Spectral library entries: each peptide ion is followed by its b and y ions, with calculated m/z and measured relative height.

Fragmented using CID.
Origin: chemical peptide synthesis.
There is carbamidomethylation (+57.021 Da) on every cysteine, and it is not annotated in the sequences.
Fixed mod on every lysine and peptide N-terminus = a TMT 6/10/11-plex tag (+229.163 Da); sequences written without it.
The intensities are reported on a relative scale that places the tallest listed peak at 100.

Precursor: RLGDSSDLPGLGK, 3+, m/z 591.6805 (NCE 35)
mass_to_charge = 336.206, rel_int = 24, label = b4^2+
mass_to_charge = 350.731, rel_int = 37, label = y5^2+
mass_to_charge = 376.276, rel_int = 4, label = y1
mass_to_charge = 407.273, rel_int = 3, label = y6^2+
mass_to_charge = 423.238, rel_int = 1, label = b6^2+
mass_to_charge = 433.297, rel_int = 36, label = y2
mass_to_charge = 480.751, rel_int = 100, label = b7^2+
mass_to_charge = 537.293, rel_int = 57, label = b8^2+
mass_to_charge = 546.381, rel_int = 10, label = y3
mass_to_charge = 603.403, rel_int = 21, label = y4
mass_to_charge = 614.330, rel_int = 13, label = b10^2+
mass_to_charge = 670.872, rel_int = 13, label = b11^2+
mass_to_charge = 671.404, rel_int = 16, label = b4
mass_to_charge = 699.383, rel_int = 4, label = b12^2+
mass_to_charge = 700.456, rel_int = 37, label = y5
mass_to_charge = 813.540, rel_int = 27, label = y6
mass_to_charge = 960.495, rel_int = 6, label = b7
mass_to_charge = 1073.579, rel_int = 14, label = b8
mass_to_charge = 1102.631, rel_int = 4, label = y9

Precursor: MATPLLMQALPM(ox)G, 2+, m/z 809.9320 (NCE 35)
mass_to_charge = 320.127, rel_int = 70, label = y3
mass_to_charge = 361.211, rel_int = 1, label = b1
mass_to_charge = 432.248, rel_int = 1, label = b2
mass_to_charge = 433.212, rel_int = 4, label = y4
mass_to_charge = 504.249, rel_int = 1, label = y5
mass_to_charge = 533.295, rel_int = 4, label = b3
mass_to_charge = 632.307, rel_int = 7, label = y6
mass_to_charge = 743.432, rel_int = 4, label = b5
mass_to_charge = 763.348, rel_int = 7, label = y7
mass_to_charge = 856.516, rel_int = 7, label = b6
mass_to_charge = 876.432, rel_int = 1, label = y8
mass_to_charge = 987.557, rel_int = 9, label = b7
mass_to_charge = 989.516, rel_int = 2, label = y9
mass_to_charge = 1086.569, rel_int = 3, label = y10
mass_to_charge = 1115.615, rel_int = 5, label = b8
mass_to_charge = 1186.653, rel_int = 7, label = b9
mass_to_charge = 1187.616, rel_int = 7, label = y11
mass_to_charge = 1299.737, rel_int = 100, label = b10

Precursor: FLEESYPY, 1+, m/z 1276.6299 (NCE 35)
mass_to_charge = 377.239, rel_int = 7, label = b1
mass_to_charge = 490.323, rel_int = 13, label = b2
mass_to_charge = 619.365, rel_int = 30, label = b3
mass_to_charge = 748.408, rel_int = 45, label = b4
mass_to_charge = 835.440, rel_int = 81, label = b5
mass_to_charge = 998.503, rel_int = 100, label = b6
mass_to_charge = 1095.556, rel_int = 5, label = b7

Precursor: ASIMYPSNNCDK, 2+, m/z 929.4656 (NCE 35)
mass_to_charge = 301.207, rel_int = 3, label = b1
mass_to_charge = 376.276, rel_int = 28, label = y1
mass_to_charge = 388.239, rel_int = 9, label = b2
mass_to_charge = 483.729, rel_int = 4, label = y6^2+
mass_to_charge = 491.303, rel_int = 4, label = y2
mass_to_charge = 501.323, rel_int = 20, label = b3
mass_to_charge = 532.256, rel_int = 2, label = y7^2+
mass_to_charge = 613.787, rel_int = 2, label = y8^2+
mass_to_charge = 632.364, rel_int = 40, label = b4
mass_to_charge = 651.333, rel_int = 4, label = y3
mass_to_charge = 735.850, rel_int = 1, label = y10^2+
mass_to_charge = 765.376, rel_int = 5, label = y4
mass_to_charge = 795.427, rel_int = 65, label = b5
mass_to_charge = 879.419, rel_int = 6, label = y5
mass_to_charge = 892.480, rel_int = 5, label = b6
mass_to_charge = 966.451, rel_int = 8, label = y6
mass_to_charge = 979.512, rel_int = 3, label = b7
mass_to_charge = 1063.504, rel_int = 100, label = y7
mass_to_charge = 1093.555, rel_int = 3, label = b8
mass_to_charge = 1207.598, rel_int = 3, label = b9
mass_to_charge = 1226.567, rel_int = 21, label = y8
mass_to_charge = 1357.608, rel_int = 13, label = y9
mass_to_charge = 1367.629, rel_int = 3, label = b10
mass_to_charge = 1470.692, rel_int = 4, label = y10
mass_to_charge = 1482.656, rel_int = 22, label = b11
mass_to_charge = 1557.724, rel_int = 5, label = y11

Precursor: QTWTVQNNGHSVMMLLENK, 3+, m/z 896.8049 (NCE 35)
mass_to_charge = 358.229, rel_int = 6, label = b1
mass_to_charge = 376.276, rel_int = 31, label = y1
mass_to_charge = 459.276, rel_int = 6, label = b2
mass_to_charge = 490.319, rel_int = 39, label = y2
mass_to_charge = 603.843, rel_int = 11, label = y8^2+
mass_to_charge = 619.361, rel_int = 56, label = y3
mass_to_charge = 645.356, rel_int = 11, label = b3
mass_to_charge = 647.359, rel_int = 6, label = y9^2+
mass_to_charge = 698.352, rel_int = 31, label = b10^2+
mass_to_charge = 715.888, rel_int = 14, label = y10^2+
mass_to_charge = 732.445, rel_int = 100, label = y4
mass_to_charge = 741.868, rel_int = 36, label = b11^2+
mass_to_charge = 744.399, rel_int = 6, label = y11^2+
mass_to_charge = 746.403, rel_int = 19, label = b4
mass_to_charge = 791.402, rel_int = 47, label = b12^2+
mass_to_charge = 801.421, rel_int = 14, label = y12^2+
mass_to_charge = 845.472, rel_int = 78, label = b5
mass_to_charge = 856.922, rel_int = 53, label = b13^2+
mass_to_charge = 858.442, rel_int = 14, label = y13^2+
mass_to_charge = 922.443, rel_int = 83, label = b14^2+
mass_to_charge = 972.006, rel_int = 8, label = y15^2+
mass_to_charge = 973.530, rel_int = 19, label = b6
mass_to_charge = 976.570, rel_int = 47, label = y6
mass_to_charge = 978.985, rel_int = 58, label = b15^2+
mass_to_charge = 1022.529, rel_int = 8, label = y16^2+
mass_to_charge = 1035.527, rel_int = 39, label = b16^2+
mass_to_charge = 1087.573, rel_int = 14, label = b7
mass_to_charge = 1100.048, rel_int = 50, label = b17^2+
mass_to_charge = 1107.610, rel_int = 67, label = y7
mass_to_charge = 1115.569, rel_int = 8, label = y17^2+
mass_to_charge = 1157.069, rel_int = 22, label = b18^2+
mass_to_charge = 1166.093, rel_int = 14, label = y18^2+
mass_to_charge = 1201.616, rel_int = 14, label = b8
mass_to_charge = 1206.679, rel_int = 28, label = y8
mass_to_charge = 1258.638, rel_int = 31, label = b9
mass_to_charge = 1293.711, rel_int = 33, label = y9
mass_to_charge = 1395.697, rel_int = 3, label = b10
mass_to_charge = 1430.770, rel_int = 3, label = y10

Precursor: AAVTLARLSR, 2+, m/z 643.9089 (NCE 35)
mass_to_charge = 262.151, rel_int = 9, label = y2
mass_to_charge = 301.207, rel_int = 27, label = b1
mass_to_charge = 301.690, rel_int = 5, label = y5^2+
mass_to_charge = 358.232, rel_int = 48, label = y6^2+
mass_to_charge = 372.244, rel_int = 34, label = b2
mass_to_charge = 375.235, rel_int = 36, label = y3
mass_to_charge = 408.756, rel_int = 2, label = y7^2+
mass_to_charge = 456.795, rel_int = 41, label = b7^2+
mass_to_charge = 458.290, rel_int = 9, label = y8^2+
mass_to_charge = 471.313, rel_int = 95, label = b3
mass_to_charge = 493.809, rel_int = 11, label = y9^2+
mass_to_charge = 513.337, rel_int = 27, label = b8^2+
mass_to_charge = 531.336, rel_int = 16, label = y4
mass_to_charge = 556.853, rel_int = 100, label = b9^2+
mass_to_charge = 572.361, rel_int = 50, label = b4
mass_to_charge = 602.373, rel_int = 57, label = y5
mass_to_charge = 685.445, rel_int = 23, label = b5
mass_to_charge = 715.457, rel_int = 23, label = y6
mass_to_charge = 756.482, rel_int = 30, label = b6
mass_to_charge = 816.505, rel_int = 32, label = y7
mass_to_charge = 912.583, rel_int = 18, label = b7
mass_to_charge = 915.573, rel_int = 16, label = y8
mass_to_charge = 986.611, rel_int = 16, label = y9
mass_to_charge = 1025.667, rel_int = 7, label = b8
mass_to_charge = 1112.699, rel_int = 75, label = b9

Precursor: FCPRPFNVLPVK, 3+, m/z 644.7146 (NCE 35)
mass_to_charge = 286.702, rel_int = 7, label = y3^2+
mass_to_charge = 343.244, rel_int = 3, label = y4^2+
mass_to_charge = 376.276, rel_int = 25, label = y1
mass_to_charge = 377.239, rel_int = 11, label = b1
mass_to_charge = 395.715, rel_int = 11, label = b4^2+
mass_to_charge = 444.242, rel_int = 1, label = b5^2+
mass_to_charge = 475.344, rel_int = 8, label = y2
mass_to_charge = 517.776, rel_int = 2, label = b6^2+
mass_to_charge = 537.269, rel_int = 11, label = b2
mass_to_charge = 571.860, rel_int = 3, label = y8^2+
mass_to_charge = 572.397, rel_int = 100, label = y3
mass_to_charge = 574.797, rel_int = 20, label = b7^2+
mass_to_charge = 624.331, rel_int = 23, label = b8^2+
mass_to_charge = 634.322, rel_int = 1, label = b3
mass_to_charge = 680.873, rel_int = 76, label = b9^2+
mass_to_charge = 685.481, rel_int = 18, label = y4
mass_to_charge = 698.437, rel_int = 13, label = y10^2+
mass_to_charge = 729.400, rel_int = 3, label = b10^2+
mass_to_charge = 778.934, rel_int = 23, label = b11^2+
mass_to_charge = 784.549, rel_int = 4, label = y5
mass_to_charge = 790.423, rel_int = 2, label = b4
mass_to_charge = 898.592, rel_int = 2, label = y6
mass_to_charge = 1142.714, rel_int = 5, label = y8
mass_to_charge = 1148.587, rel_int = 1, label = b7
mass_to_charge = 1247.656, rel_int = 3, label = b8
mass_to_charge = 1360.740, rel_int = 8, label = b9